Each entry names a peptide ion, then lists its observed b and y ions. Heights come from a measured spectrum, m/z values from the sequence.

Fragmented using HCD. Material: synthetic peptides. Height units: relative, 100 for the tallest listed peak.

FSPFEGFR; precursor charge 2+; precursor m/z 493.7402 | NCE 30
175.119 (9) y1
235.108 (16) b2
376.690 (100) y6^2+
379.209 (11) y3
508.251 (29) y4
655.320 (34) y5
752.373 (62) y6
839.405 (6) y7

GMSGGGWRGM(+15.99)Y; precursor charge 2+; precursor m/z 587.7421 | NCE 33
182.081 (22) y1
189.069 (48) b2
276.101 (15) b3
329.117 (3) y2
333.123 (2) b4
364.663 (2) y5^2+
386.138 (3) y3
393.174 (3) y6^2+
421.684 (8) y7^2+
450.195 (6) y8^2+
493.711 (7) y9^2+
497.205 (2) b10^2+
542.239 (17) y4
728.318 (19) y5
785.340 (32) y6
789.346 (7) b8
842.361 (53) y7
846.368 (3) b9
899.383 (73) y8
986.415 (100) y9
993.403 (4) b10

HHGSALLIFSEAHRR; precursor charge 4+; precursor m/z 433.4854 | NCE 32
175.119 (15) y1
245.611 (3) b5^2+
270.162 (9) y4^2+
275.125 (17) b2
302.154 (4) b6^2+
332.147 (1) b3
334.683 (2) y5^2+
358.696 (3) b7^2+
378.199 (19) y6^2+
419.179 (4) b4
451.733 (100) y7^2+
490.216 (31) b5
508.275 (91) y8^2+
539.316 (2) y4
564.817 (54) y9^2+
603.300 (43) b6
621.359 (3) y10^2+
716.384 (16) b7
755.391 (3) y6
829.468 (1) b8
902.459 (3) y7

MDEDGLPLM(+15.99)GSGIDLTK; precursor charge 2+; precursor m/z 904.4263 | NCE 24
147.113 (1) y1
247.075 (3) b2
248.160 (3) y2
361.245 (2) y3
376.117 (3) b3
476.271 (4) y4
491.144 (4) b4
548.166 (5) b5
574.305 (18) y11^2+
589.356 (1) y5
630.847 (2) y12^2+
646.377 (3) y6
661.250 (18) b6
733.409 (2) y7
758.303 (1) b7
781.393 (2) y15^2+
790.430 (10) y8
871.387 (1) b8
937.466 (6) y9
1018.422 (2) b9
1050.550 (2) y10
1147.603 (100) y11
1162.475 (1) b11
1260.687 (2) y12
1317.708 (4) y13
1332.581 (1) b13
1432.735 (2) y14
1447.608 (1) b14
1560.692 (1) b15
1561.778 (1) y15
1661.740 (1) b16
1676.805 (1) y16

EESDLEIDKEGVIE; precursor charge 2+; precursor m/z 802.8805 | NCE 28
148.060 (37) y1
259.092 (33) b2
261.145 (100) y2
346.124 (5) b3
461.151 (17) b4
574.235 (18) b5
594.767 (2) b10^2+
623.278 (7) b11^2+
672.812 (7) b12^2+
674.372 (16) y6
703.278 (25) b6
789.399 (52) y7
816.362 (13) b7
902.483 (56) y8
931.389 (8) b8
1031.526 (53) y9
1059.484 (2) b9
1144.610 (15) y10
1188.527 (6) b10
1245.548 (23) b11
1259.637 (10) y11
1344.617 (54) b12
1346.669 (18) y12
1457.701 (3) b13

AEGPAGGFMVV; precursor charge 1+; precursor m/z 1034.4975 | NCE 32
201.087 (18) b2
217.155 (12) y2
258.108 (54) b3
355.161 (26) b4
426.198 (24) b5
483.220 (31) b6
540.241 (66) b7
687.310 (100) b8
777.396 (20) y8
818.350 (59) b9
834.418 (32) y9
917.419 (26) b10

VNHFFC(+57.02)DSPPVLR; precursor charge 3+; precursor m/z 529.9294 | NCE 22
175.119 (1) y1
242.666 (1) y4^2+
288.203 (1) y2
291.192 (100) y5^2+
334.708 (15) y6^2+
387.271 (3) y3
403.176 (8) b6^2+
460.690 (26) b7^2+
472.237 (7) y8^2+
484.324 (76) y4
498.246 (5) b4
504.206 (44) b8^2+
552.732 (10) b9^2+
581.377 (90) y5
645.314 (12) b5
668.409 (18) y6
744.856 (5) y12^2+
783.436 (15) y7
805.345 (6) b6
920.372 (13) b7
1007.404 (36) b8

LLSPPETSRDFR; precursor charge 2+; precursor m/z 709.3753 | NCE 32
175.119 (7) y1
227.175 (9) b2
314.207 (3) b3
322.187 (100) y2
391.201 (3) y6^2+
437.214 (2) y3
455.723 (1) y7^2+
504.249 (3) y8^2+
552.775 (28) y9^2+
593.315 (1) y4
596.291 (17) y10^2+
637.356 (1) b6
652.833 (4) y11^2+
680.347 (1) y5
781.395 (2) y6
910.438 (1) y7
981.536 (1) b9
1007.490 (4) y8
1096.563 (59) b10
1104.543 (5) y9
1191.575 (3) y10
1243.632 (2) b11
1304.659 (1) y11

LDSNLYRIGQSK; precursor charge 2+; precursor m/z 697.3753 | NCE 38
147.113 (41) y1
229.118 (100) b2
234.145 (72) y2
316.150 (17) b3
362.203 (7) y3
419.225 (36) y4
426.240 (5) y7^2+
430.193 (27) b4
482.782 (10) y8^2+
532.309 (21) y5
539.804 (8) y9^2+
543.277 (14) b5
583.320 (29) y10^2+
640.833 (15) y11^2+
688.410 (39) y6
706.341 (5) b6
851.473 (99) y7
862.442 (26) b7
964.557 (47) y8
975.526 (5) b8
1032.547 (8) b9
1078.600 (28) y9
1160.606 (11) b10
1165.632 (51) y10
1247.638 (4) b11
1280.659 (36) y11